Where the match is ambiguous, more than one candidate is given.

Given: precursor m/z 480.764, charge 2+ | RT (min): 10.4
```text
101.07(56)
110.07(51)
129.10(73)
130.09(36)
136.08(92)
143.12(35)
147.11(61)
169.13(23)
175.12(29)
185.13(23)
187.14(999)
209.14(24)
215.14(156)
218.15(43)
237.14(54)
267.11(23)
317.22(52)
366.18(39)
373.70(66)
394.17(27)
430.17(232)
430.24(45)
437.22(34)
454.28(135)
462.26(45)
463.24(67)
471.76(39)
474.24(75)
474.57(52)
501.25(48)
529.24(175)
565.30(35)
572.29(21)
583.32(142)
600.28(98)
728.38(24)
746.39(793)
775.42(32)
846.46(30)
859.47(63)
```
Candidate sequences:
#1 TLYEHVAK - confident
Modified residues: none | Chemical formula: C44H69N11O13 | Monoisotopic mass: 959.5076 Da | Explained intensity: 82% | Protein match: Exopolysaccharide biosynthesis protein, putative (DVU_0327, Q72F87) | Residues: 196-203 | Observed mass: 959.513 Da | Order not shown by the fragments: none
Peak labels:
immonium H: 110.07
y1-18: 129.10
y1-17: 130.09
immonium Y: 136.08
y1: 147.11
a2: 187.14
internal HV-28: 209.14
b2: 215.14
y2: 218.15
internal HV: 237.14
internal EH: 267.11
y3: 317.22
internal EHV: 366.18
y6(2+): 373.70
internal YEH: 430.17
y7(2+): 430.24
y4: 454.28
precursor-18(2+): 471.76
internal YEHV: 529.24
y5: 583.32
y6-18: 728.38
y6: 746.39
y7: 859.47

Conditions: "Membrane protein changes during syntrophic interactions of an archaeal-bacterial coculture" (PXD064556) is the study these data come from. The study's record names Nitratidesulfovibrio vulgaris str. Hildenborough and Methanococcus maripaludis S2. Peptides were produced with trypsin as the protease. Setup: Orbitrap Exploris 480, HCD.